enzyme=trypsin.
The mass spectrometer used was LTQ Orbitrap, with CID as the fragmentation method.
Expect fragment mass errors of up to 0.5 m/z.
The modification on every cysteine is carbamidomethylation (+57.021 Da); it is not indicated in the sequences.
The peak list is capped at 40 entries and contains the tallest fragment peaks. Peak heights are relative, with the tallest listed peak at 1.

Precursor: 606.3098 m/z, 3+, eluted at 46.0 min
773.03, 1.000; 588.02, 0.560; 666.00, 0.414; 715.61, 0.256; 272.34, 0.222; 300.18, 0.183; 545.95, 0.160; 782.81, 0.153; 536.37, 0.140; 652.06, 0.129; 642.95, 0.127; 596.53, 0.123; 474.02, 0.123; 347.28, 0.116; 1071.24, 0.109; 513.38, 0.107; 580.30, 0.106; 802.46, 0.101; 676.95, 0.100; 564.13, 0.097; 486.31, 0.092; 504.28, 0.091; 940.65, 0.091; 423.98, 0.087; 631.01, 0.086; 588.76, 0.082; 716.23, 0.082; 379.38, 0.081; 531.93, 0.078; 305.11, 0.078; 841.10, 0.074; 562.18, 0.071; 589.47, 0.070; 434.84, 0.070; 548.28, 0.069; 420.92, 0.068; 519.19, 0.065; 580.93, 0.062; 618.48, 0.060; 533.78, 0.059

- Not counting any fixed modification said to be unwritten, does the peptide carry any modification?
  Yes, list oxidation on M2.

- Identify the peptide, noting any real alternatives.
  * DM[+15.9949]PRIPDVMFIVDPR, 0.90
* DMPRIPDVM[+15.9949]FIVDPR, 0.05
Positional isomers that this scan does not fully resolve.

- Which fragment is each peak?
  272.34 y2
300.18 y5^2
486.31 y4
519.19 y13^3
536.37 b9^2
666.00 b11^2
716.23 b12^2
773.03 b13^2
940.65 b8

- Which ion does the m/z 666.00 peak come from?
  The peak at m/z 666.00 is assigned to b11^2, which represents the first 11 residues (DMPRIPDVMFI), charge 2+.

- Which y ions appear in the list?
  y2, y4, y5 and y13.

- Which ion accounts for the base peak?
  The peak at m/z 773.03 comes from b13^2, that is, the first 13 residues (DMPRIPDVMFIVD), charge 2+.

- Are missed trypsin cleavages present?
  The missed-cleavage count is 1, with no cut after R4.